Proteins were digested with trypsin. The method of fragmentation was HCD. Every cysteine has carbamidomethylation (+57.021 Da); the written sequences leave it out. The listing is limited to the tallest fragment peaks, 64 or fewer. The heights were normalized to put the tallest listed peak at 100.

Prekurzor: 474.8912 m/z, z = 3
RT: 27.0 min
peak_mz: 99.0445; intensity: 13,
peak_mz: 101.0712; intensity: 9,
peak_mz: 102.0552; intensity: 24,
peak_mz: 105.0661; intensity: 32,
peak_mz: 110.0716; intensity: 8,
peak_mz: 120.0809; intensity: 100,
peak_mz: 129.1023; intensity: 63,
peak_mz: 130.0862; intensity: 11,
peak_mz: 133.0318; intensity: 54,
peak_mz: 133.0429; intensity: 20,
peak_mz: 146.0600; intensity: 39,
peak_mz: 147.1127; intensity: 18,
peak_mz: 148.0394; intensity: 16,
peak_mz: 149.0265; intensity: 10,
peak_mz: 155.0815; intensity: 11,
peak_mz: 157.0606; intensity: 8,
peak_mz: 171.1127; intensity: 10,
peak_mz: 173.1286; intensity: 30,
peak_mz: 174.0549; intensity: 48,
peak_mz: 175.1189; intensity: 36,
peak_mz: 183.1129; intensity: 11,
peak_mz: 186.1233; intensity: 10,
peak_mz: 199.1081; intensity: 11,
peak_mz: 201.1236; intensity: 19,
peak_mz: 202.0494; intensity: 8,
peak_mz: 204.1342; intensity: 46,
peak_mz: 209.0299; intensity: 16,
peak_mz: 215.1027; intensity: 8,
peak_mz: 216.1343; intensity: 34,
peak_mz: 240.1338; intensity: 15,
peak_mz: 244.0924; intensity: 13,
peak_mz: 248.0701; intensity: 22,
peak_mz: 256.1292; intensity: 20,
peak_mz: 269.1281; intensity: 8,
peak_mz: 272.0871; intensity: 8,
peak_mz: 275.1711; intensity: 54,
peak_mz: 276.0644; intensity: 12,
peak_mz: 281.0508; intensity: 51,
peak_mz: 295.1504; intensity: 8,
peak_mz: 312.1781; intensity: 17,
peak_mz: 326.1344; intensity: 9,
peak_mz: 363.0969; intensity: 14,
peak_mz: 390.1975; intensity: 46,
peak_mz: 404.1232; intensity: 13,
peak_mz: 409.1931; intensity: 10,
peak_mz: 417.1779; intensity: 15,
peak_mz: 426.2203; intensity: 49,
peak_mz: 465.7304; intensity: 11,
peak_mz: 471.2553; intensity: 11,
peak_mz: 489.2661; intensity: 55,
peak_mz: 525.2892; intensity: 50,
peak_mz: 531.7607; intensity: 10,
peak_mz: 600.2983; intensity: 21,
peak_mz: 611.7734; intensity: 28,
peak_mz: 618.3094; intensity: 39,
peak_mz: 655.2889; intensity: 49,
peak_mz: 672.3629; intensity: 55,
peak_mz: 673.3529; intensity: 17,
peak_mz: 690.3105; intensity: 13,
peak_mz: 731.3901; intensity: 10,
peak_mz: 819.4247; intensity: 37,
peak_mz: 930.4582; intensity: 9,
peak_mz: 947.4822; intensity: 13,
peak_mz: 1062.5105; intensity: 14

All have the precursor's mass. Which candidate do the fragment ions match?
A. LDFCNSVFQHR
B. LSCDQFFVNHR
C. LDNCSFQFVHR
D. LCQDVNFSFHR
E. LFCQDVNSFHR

B: LSCDQFFVNHR. Matches (b and y ions) = 3 for A, 12 for B, 3 for C, 3 for D and 3 for E.

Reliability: secure, 99%
Identified fragments: 120.0809 is Imm-F, 672.3629 is y5, 525.2892 is y4, 426.2203 is y3, 655.2889 is y10^2, 819.4247 is y6, 175.1189 is y1, 173.1286 is a2, 611.7734 is y9^2, 133.0429 is Imm-C(cam), 201.1236 is b2, 312.1781 is y2, 1062.5105 is y8, 363.0969 is internal-SCD, 947.4822 is y7, 404.1232 is internal-CDQ, 465.7304 is y7-NH3^2, 183.1129 is b2-H2O, 409.1931 is y3-NH3, 531.7607 is y8^2, 930.4582 is y7-NH3, 101.0712 is Imm-Q, 110.0716 is Imm-H, 295.1504 is y2-NH3